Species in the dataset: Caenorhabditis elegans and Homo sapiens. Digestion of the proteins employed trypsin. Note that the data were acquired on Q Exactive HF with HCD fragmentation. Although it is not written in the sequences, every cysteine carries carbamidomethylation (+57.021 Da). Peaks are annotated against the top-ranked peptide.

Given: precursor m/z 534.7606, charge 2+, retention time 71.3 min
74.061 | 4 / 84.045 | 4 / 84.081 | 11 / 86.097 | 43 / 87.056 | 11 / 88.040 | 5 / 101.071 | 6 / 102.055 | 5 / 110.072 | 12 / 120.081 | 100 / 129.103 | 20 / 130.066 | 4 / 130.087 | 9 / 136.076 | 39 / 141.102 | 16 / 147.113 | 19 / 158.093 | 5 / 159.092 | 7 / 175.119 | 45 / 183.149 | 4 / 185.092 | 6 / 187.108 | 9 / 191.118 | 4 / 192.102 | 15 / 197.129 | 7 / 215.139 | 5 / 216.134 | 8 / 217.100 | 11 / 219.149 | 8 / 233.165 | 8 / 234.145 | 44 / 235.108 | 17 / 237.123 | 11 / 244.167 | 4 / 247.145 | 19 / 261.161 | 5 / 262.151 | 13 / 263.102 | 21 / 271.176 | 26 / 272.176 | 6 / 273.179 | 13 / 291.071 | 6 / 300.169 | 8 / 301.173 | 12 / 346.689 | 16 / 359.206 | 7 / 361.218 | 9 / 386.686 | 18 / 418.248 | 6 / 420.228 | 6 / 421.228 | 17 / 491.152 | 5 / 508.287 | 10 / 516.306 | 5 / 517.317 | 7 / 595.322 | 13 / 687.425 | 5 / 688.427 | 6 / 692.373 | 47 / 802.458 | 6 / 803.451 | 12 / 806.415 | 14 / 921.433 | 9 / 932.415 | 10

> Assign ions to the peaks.
175.12 y1 +R; 262.15 y2 +S; 361.22 y3 +V; 508.29 y4 +F; 595.32 y5 +S; 692.37 y6 +P; 346.69 y6++; 806.42 y7 +N; 921.43 y8 +D; 263.10 b2 +FD; 158.09 y1-NH3; 235.11 a2; 87.06 N immonium; 88.04 D immonium; 120.08 F immonium

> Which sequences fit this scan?
FDNPSFVSR - firm

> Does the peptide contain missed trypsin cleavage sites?
Count: 0.

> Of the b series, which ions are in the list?
b2.

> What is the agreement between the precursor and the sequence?
With a calculated m/z of 534.7591, the error comes to +2.8 ppm.

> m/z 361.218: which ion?
m/z 361.218 is assigned as y3, that is, the last 3 residues (VSR), charge 1+.